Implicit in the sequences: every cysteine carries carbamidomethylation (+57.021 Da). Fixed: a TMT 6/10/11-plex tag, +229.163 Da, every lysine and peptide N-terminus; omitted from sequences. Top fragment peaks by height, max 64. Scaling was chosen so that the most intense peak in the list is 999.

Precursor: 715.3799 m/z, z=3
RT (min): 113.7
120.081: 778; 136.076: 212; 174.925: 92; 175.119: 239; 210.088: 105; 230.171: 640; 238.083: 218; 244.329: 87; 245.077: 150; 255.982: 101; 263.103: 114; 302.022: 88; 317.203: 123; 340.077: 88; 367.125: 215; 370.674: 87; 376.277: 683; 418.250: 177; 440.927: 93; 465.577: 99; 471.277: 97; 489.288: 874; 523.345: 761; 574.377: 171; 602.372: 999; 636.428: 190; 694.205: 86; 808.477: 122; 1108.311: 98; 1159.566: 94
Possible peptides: {"STAIIFDDDEGDLFK": 0.99}
Modified residues: only the fixed ones | Theoretical neutral mass: 2143.1091 Da | Mass error: +4.1 ppm | Intensity explained: 75% | Source protein: WASH complex subunit 2 (Washc2, Q6PGL7) | Organism: Mus musculus | Order taken from the database: I5-E10, G11-D12
Assigned peaks: 602.372 = b4, 489.288 = b3, 120.081 = F immonium, 523.345 = y2, 376.277 = y1, 230.171 = cleaved tag, 636.428 = y3, 418.250 = b2, 574.377 = a4, 245.077 = int(DE), 317.203 = b1, 808.477 = y5, 263.103 = int(FD), 471.277 = b3-H2O

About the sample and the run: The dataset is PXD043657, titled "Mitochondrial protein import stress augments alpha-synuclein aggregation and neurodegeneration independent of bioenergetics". In terms of species, the sample is from Mus musculus. Proteolytic enzyme: trypsin. MS used: Orbitrap Fusion Lumos.